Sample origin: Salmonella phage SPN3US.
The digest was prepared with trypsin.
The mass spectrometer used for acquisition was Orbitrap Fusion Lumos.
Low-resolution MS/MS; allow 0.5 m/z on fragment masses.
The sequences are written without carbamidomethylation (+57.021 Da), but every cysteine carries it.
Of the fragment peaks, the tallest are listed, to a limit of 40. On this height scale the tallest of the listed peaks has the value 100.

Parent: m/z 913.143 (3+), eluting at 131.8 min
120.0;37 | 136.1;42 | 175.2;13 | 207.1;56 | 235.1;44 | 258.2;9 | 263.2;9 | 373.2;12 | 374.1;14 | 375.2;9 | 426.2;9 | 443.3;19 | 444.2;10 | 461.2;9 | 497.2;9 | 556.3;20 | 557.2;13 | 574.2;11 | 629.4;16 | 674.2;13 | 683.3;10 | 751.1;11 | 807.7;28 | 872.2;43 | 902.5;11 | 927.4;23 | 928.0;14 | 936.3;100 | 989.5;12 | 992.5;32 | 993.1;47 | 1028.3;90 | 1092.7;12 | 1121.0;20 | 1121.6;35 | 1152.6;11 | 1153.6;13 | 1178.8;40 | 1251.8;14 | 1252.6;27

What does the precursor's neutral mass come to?
Neutral mass = 3 × (m/z − 1.00728) = 2736.407 Da.

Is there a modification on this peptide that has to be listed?
The answer is no.

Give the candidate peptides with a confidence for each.
AYFDGEAIQELQDVLITATNTLRR 0.99

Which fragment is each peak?
120.0 → immonium F
136.1 → immonium Y
175.2 → y1
207.1 → a2
235.1 → b2
426.2 → y3-H2O
497.2 → b4
629.4 → y11++
674.2 → b12-H2O++
683.3 → b6 or b12++
751.1 → y13++
807.7 → y14++
872.2 → y15++
936.3 → y16++
989.5 → b18++
992.5 → y17++
1028.3 → y18++
1092.7 → y19++
1121.0 → y20++
1178.8 → y21++
1252.6 → y22++